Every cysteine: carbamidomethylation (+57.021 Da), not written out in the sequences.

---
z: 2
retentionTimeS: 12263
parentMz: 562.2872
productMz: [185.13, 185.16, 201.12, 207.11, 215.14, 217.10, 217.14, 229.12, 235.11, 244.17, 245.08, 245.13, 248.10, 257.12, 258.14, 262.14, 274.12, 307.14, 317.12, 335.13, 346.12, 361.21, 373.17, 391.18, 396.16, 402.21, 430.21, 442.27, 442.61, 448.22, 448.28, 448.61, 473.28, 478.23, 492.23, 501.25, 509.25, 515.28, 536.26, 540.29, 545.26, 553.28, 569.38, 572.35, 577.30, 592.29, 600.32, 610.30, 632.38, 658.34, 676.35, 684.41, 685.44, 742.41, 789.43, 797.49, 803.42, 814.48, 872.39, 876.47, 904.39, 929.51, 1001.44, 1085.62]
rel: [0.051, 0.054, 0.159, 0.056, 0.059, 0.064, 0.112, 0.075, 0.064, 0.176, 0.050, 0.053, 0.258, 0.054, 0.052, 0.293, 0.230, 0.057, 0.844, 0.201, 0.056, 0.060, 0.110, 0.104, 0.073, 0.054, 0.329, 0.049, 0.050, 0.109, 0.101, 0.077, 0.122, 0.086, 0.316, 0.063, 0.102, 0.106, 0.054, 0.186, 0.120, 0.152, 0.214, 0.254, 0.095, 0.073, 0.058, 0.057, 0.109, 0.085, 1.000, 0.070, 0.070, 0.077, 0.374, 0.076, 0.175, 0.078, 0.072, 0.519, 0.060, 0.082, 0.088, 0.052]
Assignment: (carb)-GFSLLATEDK (secure)
Modified residues: carbamylation on the N-terminus | Molecular formula: C49H78N12O18 | Calculated mass: 1122.5557 Da | Mass error: +3.7 ppm | Taxon: Homo sapiens | Residues whose order the peaks leave open: G1-F2, L5-A6, D9-K10
Fragment annotation: [(185.13, "int LA"), (201.12, "int SL"), (207.11, "int FS-CO"), (217.10, "int FS-H2O"), (235.11, "int FS"), (245.08, "int ED"), (248.10, "b2"), (262.14, "y2"), (307.14, "a3"), (317.12, "b3-H2O"), (335.13, "b3"), (346.12, "int TED"), (373.17, "y3-H2O"), (391.18, "y3"), (430.21, "b4-H2O"), (448.22, "b4"), (492.23, "y4"), (545.26, "y5-H2O"), (553.28, "p-H2O^2+"), (658.34, "y6-H2O"), (676.35, "y6"), (789.43, "y7"), (876.47, "y8")]

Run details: Derived from Homo sapiens. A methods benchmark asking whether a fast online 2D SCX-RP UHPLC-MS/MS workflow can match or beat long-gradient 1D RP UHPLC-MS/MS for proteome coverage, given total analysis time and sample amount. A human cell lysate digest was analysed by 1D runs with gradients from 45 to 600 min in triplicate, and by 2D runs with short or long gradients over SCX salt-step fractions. Recorded for this sample: material: cell lysate tryptic digest; method: 1D RP UHPLC-MS/MS, 360 min gradient. The peptides come from proteins digested with trypsin. These are HCD spectra.